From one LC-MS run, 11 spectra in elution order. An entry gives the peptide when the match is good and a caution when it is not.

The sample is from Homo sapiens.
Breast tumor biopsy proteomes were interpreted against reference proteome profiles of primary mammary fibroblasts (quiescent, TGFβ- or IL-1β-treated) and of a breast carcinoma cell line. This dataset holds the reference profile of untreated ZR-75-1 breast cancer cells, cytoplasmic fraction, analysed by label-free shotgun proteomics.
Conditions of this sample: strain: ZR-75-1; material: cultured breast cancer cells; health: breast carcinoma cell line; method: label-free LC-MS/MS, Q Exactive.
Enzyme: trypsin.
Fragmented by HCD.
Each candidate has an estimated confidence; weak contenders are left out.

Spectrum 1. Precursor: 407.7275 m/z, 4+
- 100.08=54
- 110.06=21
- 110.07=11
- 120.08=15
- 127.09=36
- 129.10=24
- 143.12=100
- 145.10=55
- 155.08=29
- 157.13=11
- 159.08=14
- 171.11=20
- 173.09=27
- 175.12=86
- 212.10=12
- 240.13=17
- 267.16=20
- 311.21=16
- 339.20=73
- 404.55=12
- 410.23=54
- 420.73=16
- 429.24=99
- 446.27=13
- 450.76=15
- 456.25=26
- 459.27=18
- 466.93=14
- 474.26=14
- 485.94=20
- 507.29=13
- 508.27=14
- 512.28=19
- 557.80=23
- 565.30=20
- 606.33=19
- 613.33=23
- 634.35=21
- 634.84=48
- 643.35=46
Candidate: ATGLGPVDRVETTRR
Conf.: almost certain
Molecular formula: C67H118N24O23; Mass error: +0.4 ppm; Bonds covered: 7 of 14; Residues the ladder does not order: A1-T2, P6-D8, R9-E11, T12-R14
Peak annotations:
- 100.08=54 "none"
- 110.06=21 "none"
- 110.07=11 "none"
- 120.08=15 "none"
- 127.09=36 "none"
- 129.10=24 "none"
- 143.12=100 "internal GL-CO"
- 145.10=55 "a2+"
- 155.08=29 "b2-H2O+"
- 157.13=11 "none"
- 159.08=14 "internal TG"
- 171.11=20 "internal GL"
- 173.09=27 "b2+"
- 175.12=86 "y1+"
- 212.10=12 "b3-H2O+"
- 240.13=17 "none"
- 267.16=20 "y4++"
- 311.21=16 "none"
- 339.20=73 "none"
- 404.55=12 "none"
- 410.23=54 "y10+++"
- 420.73=16 "none"
- 429.24=99 "y11+++"
- 446.27=13 "none"
- 450.76=15 "y7-NH3++"
- 456.25=26 "none"
- 459.27=18 "y7++"
- 466.93=14 "y12+++"
- 474.26=14 "none"
- 485.94=20 "y13+++"
- 507.29=13 "none"
- 508.27=14 "y8-NH3++"
- 512.28=19 "none"
- 557.80=23 "y9-NH3++"
- 565.30=20 "none"
- 606.33=19 "y10-NH3++"
- 613.33=23 "none"
- 634.35=21 "y11-H2O++"
- 634.84=48 "y11-NH3++"
- 643.35=46 "y11++"

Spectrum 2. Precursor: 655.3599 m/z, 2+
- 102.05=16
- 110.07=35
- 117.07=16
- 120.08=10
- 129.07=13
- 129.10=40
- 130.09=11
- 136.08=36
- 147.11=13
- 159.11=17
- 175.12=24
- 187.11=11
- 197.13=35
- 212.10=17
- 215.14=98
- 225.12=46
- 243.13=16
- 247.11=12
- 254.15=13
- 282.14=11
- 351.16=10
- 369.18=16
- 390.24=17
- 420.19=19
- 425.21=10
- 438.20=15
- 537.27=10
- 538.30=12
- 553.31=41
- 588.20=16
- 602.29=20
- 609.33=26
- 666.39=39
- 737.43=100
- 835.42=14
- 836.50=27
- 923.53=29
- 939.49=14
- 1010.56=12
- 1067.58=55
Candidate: ELGSSVALYSRK
Conf.: almost certain
Molecular formula: C57H96N16O19; Mass error: +1.1 ppm; Bonds covered: 9 of 11; Residues the ladder does not order: E1-L2, S10-R11
Peak annotations:
- 102.05=16 "a1+"
- 110.07=35 "none"
- 117.07=16 "none"
- 120.08=10 "none"
- 129.07=13 "none"
- 129.10=40 "y1-H2O+"
- 130.09=11 "y1-NH3+"
- 136.08=36 "Y immonium"
- 147.11=13 "y1+"
- 159.11=17 "internal SV-CO"
- 175.12=24 "none"
- 187.11=11 "internal SV"
- 197.13=35 "none"
- 212.10=17 "none"
- 215.14=98 "a2+"
- 225.12=46 "b2-H2O+"
- 243.13=16 "b2+"
- 247.11=12 "none"
- 254.15=13 "none"
- 282.14=11 "b3-H2O+"
- 351.16=10 "none"
- 369.18=16 "b4-H2O+"
- 390.24=17 "y3+"
- 420.19=19 "none"
- 425.21=10 "none"
- 438.20=15 "none"
- 537.27=10 "none"
- 538.30=12 "none"
- 553.31=41 "y4+"
- 588.20=16 "none"
- 602.29=20 "none"
- 609.33=26 "none"
- 666.39=39 "y5+"
- 737.43=100 "y6+"
- 835.42=14 "none"
- 836.50=27 "y7+"
- 923.53=29 "y8+"
- 939.49=14 "none"
- 1010.56=12 "y9+"
- 1067.58=55 "y10+"

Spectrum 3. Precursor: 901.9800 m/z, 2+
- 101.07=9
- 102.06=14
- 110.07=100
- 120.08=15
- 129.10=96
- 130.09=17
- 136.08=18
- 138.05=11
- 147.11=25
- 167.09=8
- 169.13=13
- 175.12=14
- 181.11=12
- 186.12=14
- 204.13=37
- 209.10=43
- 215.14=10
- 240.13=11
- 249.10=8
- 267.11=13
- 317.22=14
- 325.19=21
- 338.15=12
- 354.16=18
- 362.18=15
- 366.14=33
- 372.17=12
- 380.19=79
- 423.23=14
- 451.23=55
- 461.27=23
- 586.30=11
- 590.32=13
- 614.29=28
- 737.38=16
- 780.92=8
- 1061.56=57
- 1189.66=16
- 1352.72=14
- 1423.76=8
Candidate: LEHAYKPVQFEGSLGK
Conf.: almost certain
Molecular formula: C83H127N21O24; Mass error: +5.1 ppm; Bonds covered: 11 of 15; Residues the ladder does not order: L1-E2, P7-Q9, G12-S13
Peak annotations:
- 101.07=9 "Q immonium"
- 102.06=14 "E immonium"
- 110.07=100 "H immonium"
- 120.08=15 "F immonium"
- 129.10=96 "y1-H2O+"
- 130.09=17 "y1-NH3+"
- 136.08=18 "Y immonium"
- 138.05=11 "none"
- 147.11=25 "y1+"
- 167.09=8 "none"
- 169.13=13 "none"
- 175.12=14 "none"
- 181.11=12 "internal HA-CO"
- 186.12=14 "y2-H2O+"
- 204.13=37 "y2+"
- 209.10=43 "internal HA"
- 215.14=10 "a2+"
- 240.13=11 "none"
- 249.10=8 "internal EH-H2O"
- 267.11=13 "internal EH"
- 317.22=14 "y3+"
- 325.19=21 "internal PVQ"
- 338.15=12 "internal EHA"
- 354.16=18 "none"
- 362.18=15 "b3-H2O+"
- 366.14=33 "none"
- 372.17=12 "internal HAY"
- 380.19=79 "b3+"
- 423.23=14 "a4+"
- 451.23=55 "b4+"
- 461.27=23 "y5+"
- 586.30=11 "a5+"
- 590.32=13 "y6+"
- 614.29=28 "b5+"
- 737.38=16 "y7+"
- 780.92=8 "y14++"
- 1061.56=57 "y10+"
- 1189.66=16 "y11+"
- 1352.72=14 "y12+"
- 1423.76=8 "y13+"

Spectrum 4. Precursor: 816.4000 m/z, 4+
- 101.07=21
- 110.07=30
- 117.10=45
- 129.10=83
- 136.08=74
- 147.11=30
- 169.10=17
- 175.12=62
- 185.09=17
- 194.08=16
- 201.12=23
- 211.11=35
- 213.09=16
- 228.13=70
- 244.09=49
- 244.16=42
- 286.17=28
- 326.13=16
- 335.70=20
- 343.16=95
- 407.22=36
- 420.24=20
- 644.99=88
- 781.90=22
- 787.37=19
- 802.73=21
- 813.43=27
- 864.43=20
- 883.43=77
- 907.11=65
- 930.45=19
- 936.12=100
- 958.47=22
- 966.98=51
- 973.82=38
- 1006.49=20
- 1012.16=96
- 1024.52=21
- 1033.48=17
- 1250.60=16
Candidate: VQDLSAGGQGSLTDSGPERRPEGPGAQAPSSPR picked at isotope +1
Conf.: more likely than not
Next best: VQDLSAGGQ[Deamidated]GSLTDSGPERRPEGPGAQAPSSPR - less likely
A deamidated peptide is hard to tell from a heavier isotope of the unmodified one.
Peak annotations (top candidate):
- 101.07=21 "Q immonium"
- 110.07=30 "none"
- 117.10=45 "none"
- 129.10=83 "none"
- 136.08=74 "none"
- 147.11=30 "none"
- 169.10=17 "internal AP"
- 175.12=62 "y1+"
- 185.09=17 "internal PS"
- 194.08=16 "none"
- 201.12=23 "internal LS"
- 211.11=35 "b2-NH3+"
- 213.09=16 "none"
- 228.13=70 "b2+"
- 244.09=49 "internal QD"
- 244.16=42 "none"
- 286.17=28 "none"
- 326.13=16 "b3-NH3+"
- 335.70=20 "none"
- 343.16=95 "b3+"
- 407.22=36 "y8++"
- 420.24=20 "none"
- 644.99=88 "y19+++"
- 781.90=22 "y15++"
- 787.37=19 "none"
- 802.73=21 "y24+++"
- 813.43=27 "y8+"
- 864.43=20 "y26+++"
- 883.43=77 "b27+++"
- 907.11=65 "b28+++"
- 930.45=19 "none"
- 936.12=100 "y29+++"
- 958.47=22 "y19-NH3++"
- 966.98=51 "y19++"
- 973.82=38 "y30+++"
- 1006.49=20 "b20++"
- 1012.16=96 "y31+++"
- 1024.52=21 "y11+"
- 1033.48=17 "none"
- 1250.60=16 "y13+"

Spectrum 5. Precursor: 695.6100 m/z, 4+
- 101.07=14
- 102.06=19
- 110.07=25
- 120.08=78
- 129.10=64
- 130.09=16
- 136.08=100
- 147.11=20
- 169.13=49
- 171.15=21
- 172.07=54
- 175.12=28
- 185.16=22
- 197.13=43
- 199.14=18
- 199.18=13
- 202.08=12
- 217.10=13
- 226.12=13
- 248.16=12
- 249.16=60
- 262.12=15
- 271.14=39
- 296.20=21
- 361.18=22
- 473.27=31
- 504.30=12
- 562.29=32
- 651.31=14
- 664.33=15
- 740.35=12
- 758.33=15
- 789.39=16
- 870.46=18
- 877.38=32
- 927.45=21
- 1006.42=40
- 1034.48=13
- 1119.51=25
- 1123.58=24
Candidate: YIDGEKQAEPVVVLDPVSTHEPQTK
Conf.: highly likely
Molecular formula: C123H195N31O42; Mass error: +1.2 ppm; Bonds covered: 6 of 24; Residues the ladder does not order: Y1-E9, P10-D15, P16-V17, S18-E21, P22-Q23
Peak annotations:
- 101.07=14 "Q immonium"
- 102.06=19 "E immonium"
- 110.07=25 "H immonium"
- 120.08=78 "none"
- 129.10=64 "y1-H2O+"
- 130.09=16 "y1-NH3+"
- 136.08=100 "Y immonium"
- 147.11=20 "y1+"
- 169.13=49 "none"
- 171.15=21 "none"
- 172.07=54 "none"
- 175.12=28 "none"
- 185.16=22 "none"
- 197.13=43 "none"
- 199.14=18 "none"
- 199.18=13 "none"
- 202.08=12 "none"
- 217.10=13 "none"
- 226.12=13 "none"
- 248.16=12 "y2+"
- 249.16=60 "a2+"
- 262.12=15 "none"
- 271.14=39 "none"
- 296.20=21 "internal PVV"
- 361.18=22 "y6-H2O++"
- 473.27=31 "y4+"
- 504.30=12 "none"
- 562.29=32 "y10++"
- 651.31=14 "internal PVSTHE"
- 664.33=15 "none"
- 740.35=12 "none"
- 758.33=15 "none"
- 789.39=16 "none"
- 870.46=18 "none"
- 877.38=32 "none"
- 927.45=21 "y8+"
- 1006.42=40 "none"
- 1034.48=13 "b9+"
- 1119.51=25 "none"
- 1123.58=24 "y10+"

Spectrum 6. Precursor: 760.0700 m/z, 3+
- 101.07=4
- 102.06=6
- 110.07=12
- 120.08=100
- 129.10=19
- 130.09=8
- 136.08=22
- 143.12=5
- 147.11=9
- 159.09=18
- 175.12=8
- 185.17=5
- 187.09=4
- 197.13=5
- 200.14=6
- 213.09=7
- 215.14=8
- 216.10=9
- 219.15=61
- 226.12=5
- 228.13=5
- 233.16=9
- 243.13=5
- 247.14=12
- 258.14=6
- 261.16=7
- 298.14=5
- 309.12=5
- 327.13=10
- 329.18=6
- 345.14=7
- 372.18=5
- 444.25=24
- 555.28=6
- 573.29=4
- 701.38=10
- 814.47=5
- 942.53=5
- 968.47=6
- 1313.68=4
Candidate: FVETNLFLEEIQIKEPAEK picked at isotope +1
Conf.: about even
Next best: FVETN[Deamidated]LFLEEIQIKEPAEK - about even
A deamidated peptide is hard to tell from a heavier isotope of the unmodified one.
Peak annotations (top candidate):
- 101.07=4 "Q immonium"
- 102.06=6 "E immonium"
- 110.07=12 "none"
- 120.08=100 "F immonium"
- 129.10=19 "y1-H2O+"
- 130.09=8 "y1-NH3+"
- 136.08=22 "none"
- 143.12=5 "none"
- 147.11=9 "y1+"
- 159.09=18 "none"
- 175.12=8 "none"
- 185.17=5 "none"
- 187.09=4 "none"
- 197.13=5 "none"
- 200.14=6 "internal NL-CO"
- 213.09=7 "none"
- 215.14=8 "internal LE-CO"
- 216.10=9 "internal TN"
- 219.15=61 "a2+"
- 226.12=5 "none"
- 228.13=5 "internal NL"
- 233.16=9 "internal LF-CO"
- 243.13=5 "internal LE"
- 247.14=12 "b2+"
- 258.14=6 "y2-H2O+"
- 261.16=7 "internal LF"
- 298.14=5 "internal EPA"
- 309.12=5 "none"
- 327.13=10 "internal ETN-H2O"
- 329.18=6 "y3-H2O+"
- 345.14=7 "internal ETN"
- 372.18=5 "internal LEE"
- 444.25=24 "y4+"
- 555.28=6 "y5-H2O+"
- 573.29=4 "y5+"
- 701.38=10 "y6+"
- 814.47=5 "y7+"
- 942.53=5 "y8+"
- 968.47=6 "none"
- 1313.68=4 "y11+"

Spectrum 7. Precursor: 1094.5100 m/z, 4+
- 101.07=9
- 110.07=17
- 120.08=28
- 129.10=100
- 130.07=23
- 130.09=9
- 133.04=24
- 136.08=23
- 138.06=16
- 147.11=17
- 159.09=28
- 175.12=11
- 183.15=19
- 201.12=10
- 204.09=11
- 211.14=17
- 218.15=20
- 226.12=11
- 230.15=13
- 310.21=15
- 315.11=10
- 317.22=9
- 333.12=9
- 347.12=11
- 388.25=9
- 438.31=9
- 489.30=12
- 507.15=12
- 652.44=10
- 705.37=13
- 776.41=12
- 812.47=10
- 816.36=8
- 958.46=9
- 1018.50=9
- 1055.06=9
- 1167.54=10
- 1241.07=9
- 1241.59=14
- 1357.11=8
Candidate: LTKPIVC[Carbamidomethyl]WC[Carbamidomethyl]IGTC[Carbamidomethyl]ATM[Oxidation]FSSEVQFGHAGAC[Carbamidomethyl]ANQASETAVAK
Conf.: about even
Peak annotations:
- 101.07=9 "Q immonium"
- 110.07=17 "H immonium"
- 120.08=28 "F immonium"
- 129.10=100 "y1-H2O+"
- 130.07=23 "none"
- 130.09=9 "y1-NH3+"
- 133.04=24 "C(cam) immonium"
- 136.08=23 "none"
- 138.06=16 "none"
- 147.11=17 "y1+"
- 159.09=28 "W immonium"
- 175.12=11 "none"
- 183.15=19 "none"
- 201.12=10 "y2-NH3+"
- 204.09=11 "none"
- 211.14=17 "none"
- 218.15=20 "y2+"
- 226.12=11 "none"
- 230.15=13 "none"
- 310.21=15 "internal PIV"
- 315.11=10 "internal TC[Carbamidomethyl]A-H2O"
- 317.22=9 "y3+"
- 333.12=9 "internal TC[Carbamidomethyl]A"
- 347.12=11 "none"
- 388.25=9 "y4+"
- 438.31=9 "internal KPIV"
- 489.30=12 "y5+"
- 507.15=12 "internal C[Carbamidomethyl]WC[Carbamidomethyl]"
- 652.44=10 "b6+"
- 705.37=13 "y7+"
- 776.41=12 "y8+"
- 812.47=10 "b7+"
- 816.36=8 "none"
- 958.46=9 "none"
- 1018.50=9 "none"
- 1055.06=9 "none"
- 1167.54=10 "none"
- 1241.07=9 "none"
- 1241.59=14 "none"
- 1357.11=8 "none"

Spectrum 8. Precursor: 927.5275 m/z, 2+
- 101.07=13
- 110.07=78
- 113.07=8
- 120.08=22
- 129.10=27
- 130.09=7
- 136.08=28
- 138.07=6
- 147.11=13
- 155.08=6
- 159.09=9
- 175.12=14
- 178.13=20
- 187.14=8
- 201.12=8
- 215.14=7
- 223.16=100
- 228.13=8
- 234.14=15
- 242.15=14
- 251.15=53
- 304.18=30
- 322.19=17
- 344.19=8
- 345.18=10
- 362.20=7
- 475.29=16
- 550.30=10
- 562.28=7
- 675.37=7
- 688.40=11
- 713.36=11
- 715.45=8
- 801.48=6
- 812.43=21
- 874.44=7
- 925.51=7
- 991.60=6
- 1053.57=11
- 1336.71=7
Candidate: HIALDYVLQINVLQSK
Conf.: almost certain
Molecular formula: C85H140N22O24; Mass error: -0.3 ppm; Bonds covered: 12 of 15; Residues the ladder does not order: H1-I2, L4-D5, N11-V12
Peak annotations:
- 101.07=13 "Q immonium"
- 110.07=78 "H immonium"
- 113.07=8 "none"
- 120.08=22 "none"
- 129.10=27 "y1-H2O+"
- 130.09=7 "y1-NH3+"
- 136.08=28 "Y immonium"
- 138.07=6 "none"
- 147.11=13 "y1+"
- 155.08=6 "none"
- 159.09=9 "none"
- 175.12=14 "none"
- 178.13=20 "none"
- 187.14=8 "none"
- 201.12=8 "none"
- 215.14=7 "none"
- 223.16=100 "a2+"
- 228.13=8 "internal IN"
- 234.14=15 "y2+"
- 242.15=14 "internal LQ"
- 251.15=53 "b2+"
- 304.18=30 "b3-H2O+"
- 322.19=17 "b3+"
- 344.19=8 "y3-H2O+"
- 345.18=10 "y3-NH3+"
- 362.20=7 "y3+"
- 475.29=16 "y4+"
- 550.30=10 "b5+"
- 562.28=7 "none"
- 675.37=7 "none"
- 688.40=11 "y6+"
- 713.36=11 "b6+"
- 715.45=8 "none"
- 801.48=6 "y7+"
- 812.43=21 "b7+"
- 874.44=7 "none"
- 925.51=7 "b8+"
- 991.60=6 "none"
- 1053.57=11 "b9+"
- 1336.71=7 "none"

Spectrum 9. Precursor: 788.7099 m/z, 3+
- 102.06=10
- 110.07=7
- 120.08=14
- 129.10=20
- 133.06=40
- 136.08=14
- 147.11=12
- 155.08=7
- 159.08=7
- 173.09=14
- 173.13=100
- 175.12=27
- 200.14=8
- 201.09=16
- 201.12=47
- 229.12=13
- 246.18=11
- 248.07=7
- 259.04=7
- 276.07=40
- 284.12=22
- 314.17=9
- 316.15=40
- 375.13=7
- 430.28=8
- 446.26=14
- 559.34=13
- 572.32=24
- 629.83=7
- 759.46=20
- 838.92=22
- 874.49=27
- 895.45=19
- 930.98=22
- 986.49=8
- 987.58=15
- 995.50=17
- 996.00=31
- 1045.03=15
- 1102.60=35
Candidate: DC[Carbamidomethyl]VEALTTSEDIERWEAALR
Conf.: highly likely
Molecular formula: C99H158N28O37S; Mass error: +0.6 ppm; Bonds covered: 9 of 19; Residues the ladder does not order: D1-C2, T7-E10, I12-E16, A17-L19
Peak annotations:
- 102.06=10 "E immonium"
- 110.07=7 "none"
- 120.08=14 "none"
- 129.10=20 "none"
- 133.06=40 "none"
- 136.08=14 "none"
- 147.11=12 "none"
- 155.08=7 "none"
- 159.08=7 "none"
- 173.09=14 "none"
- 173.13=100 "none"
- 175.12=27 "y1+"
- 200.14=8 "none"
- 201.09=16 "none"
- 201.12=47 "none"
- 229.12=13 "none"
- 246.18=11 "none"
- 248.07=7 "a2+"
- 259.04=7 "none"
- 276.07=40 "b2+"
- 284.12=22 "none"
- 314.17=9 "internal EAL"
- 316.15=40 "none"
- 375.13=7 "b3+"
- 430.28=8 "y4+"
- 446.26=14 "none"
- 559.34=13 "none"
- 572.32=24 "y9++"
- 629.83=7 "y10++"
- 759.46=20 "none"
- 838.92=22 "y14++"
- 874.49=27 "none"
- 895.45=19 "y15++"
- 930.98=22 "y16++"
- 986.49=8 "y17-H2O++"
- 987.58=15 "none"
- 995.50=17 "y17++"
- 996.00=31 "y17++ isotope"
- 1045.03=15 "y18++"
- 1102.60=35 "none"

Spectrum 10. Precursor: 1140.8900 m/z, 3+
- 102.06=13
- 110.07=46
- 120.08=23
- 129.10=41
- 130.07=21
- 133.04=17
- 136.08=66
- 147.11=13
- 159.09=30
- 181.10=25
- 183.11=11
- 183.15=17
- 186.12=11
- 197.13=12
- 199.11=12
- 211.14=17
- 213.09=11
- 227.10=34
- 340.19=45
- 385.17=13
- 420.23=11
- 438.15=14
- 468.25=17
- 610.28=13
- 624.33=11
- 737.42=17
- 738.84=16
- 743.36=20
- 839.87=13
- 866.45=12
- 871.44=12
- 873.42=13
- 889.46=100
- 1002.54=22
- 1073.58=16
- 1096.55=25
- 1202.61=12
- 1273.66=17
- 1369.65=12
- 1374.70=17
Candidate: LPELQGVETELC[Carbamidomethyl]YNVN[Deamidated]WTAEALPSAEETKK
Conf.: about even
Next best: LPELQGVETELC[Carbamidomethyl]YN[Deamidated]VNWTAEALPSAEETKK - less likely; LPELQGVETELC[Carbamidomethyl]YNVNWTAEALPSAEETKK picked at isotope +1 - less likely
Peak annotations (top candidate):
- 102.06=13 "E immonium"
- 110.07=46 "none"
- 120.08=23 "none"
- 129.10=41 "y1-H2O+"
- 130.07=21 "none"
- 133.04=17 "C(cam) immonium"
- 136.08=66 "Y immonium"
- 147.11=13 "y1+"
- 159.09=30 "W immonium"
- 181.10=25 "none"
- 183.11=11 "none"
- 183.15=17 "a2+"
- 186.12=11 "none"
- 197.13=12 "none"
- 199.11=12 "internal PE-CO"
- 211.14=17 "b2+"
- 213.09=11 "none"
- 227.10=34 "internal PE"
- 340.19=45 "b3+"
- 385.17=13 "internal PSAE"
- 420.23=11 "none"
- 438.15=14 "none"
- 468.25=17 "internal PELQ"
- 610.28=13 "none"
- 624.33=11 "internal PELQGV"
- 737.42=17 "b7+"
- 738.84=16 "none"
- 743.36=20 "none"
- 839.87=13 "none"
- 866.45=12 "b8+"
- 871.44=12 "y8-H2O+"
- 873.42=13 "none"
- 889.46=100 "y8+"
- 1002.54=22 "y9+"
- 1073.58=16 "y10+"
- 1096.55=25 "b10+"
- 1202.61=12 "y11+"
- 1273.66=17 "y12+"
- 1369.65=12 "b12+"
- 1374.70=17 "y13+"

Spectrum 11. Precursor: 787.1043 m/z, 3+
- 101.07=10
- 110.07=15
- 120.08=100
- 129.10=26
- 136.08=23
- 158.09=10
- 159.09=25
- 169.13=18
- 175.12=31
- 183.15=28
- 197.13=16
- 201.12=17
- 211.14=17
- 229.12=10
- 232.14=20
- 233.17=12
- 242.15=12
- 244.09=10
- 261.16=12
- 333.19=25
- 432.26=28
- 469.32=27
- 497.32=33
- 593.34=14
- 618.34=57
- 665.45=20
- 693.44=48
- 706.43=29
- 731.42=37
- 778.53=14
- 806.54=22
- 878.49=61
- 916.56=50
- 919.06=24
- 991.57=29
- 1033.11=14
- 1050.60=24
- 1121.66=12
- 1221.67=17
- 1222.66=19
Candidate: RLNIPVLQDDGFLFLWVTGR
Conf.: almost certain
Molecular formula: C111H171N29O28; Mass error: +2.6 ppm; Bonds covered: 11 of 19; Residues the ladder does not order: R1-I4, P5-V6, L7-G11
Peak annotations:
- 101.07=10 "Q immonium"
- 110.07=15 "none"
- 120.08=100 "F immonium"
- 129.10=26 "none"
- 136.08=23 "none"
- 158.09=10 "y1-NH3+"
- 159.09=25 "W immonium"
- 169.13=18 "internal PV-CO"
- 175.12=31 "y1+"
- 183.15=28 "internal IP-CO"
- 197.13=16 "internal PV"
- 201.12=17 "internal VT"
- 211.14=17 "internal IP"
- 229.12=10 "none"
- 232.14=20 "y2+"
- 233.17=12 "internal FL-CO"
- 242.15=12 "internal LQ"
- 244.09=10 "internal QD"
- 261.16=12 "internal FL"
- 333.19=25 "y3+"
- 432.26=28 "y4+"
- 469.32=27 "a4+"
- 497.32=33 "b4+"
- 593.34=14 "none"
- 618.34=57 "y5+"
- 665.45=20 "a6+"
- 693.44=48 "b6+"
- 706.43=29 "none"
- 731.42=37 "y6+"
- 778.53=14 "none"
- 806.54=22 "none"
- 878.49=61 "y7+"
- 916.56=50 "none"
- 919.06=24 "none"
- 991.57=29 "y8+"
- 1033.11=14 "none"
- 1050.60=24 "none"
- 1121.66=12 "none"
- 1221.67=17 "b11+"
- 1222.66=19 "none"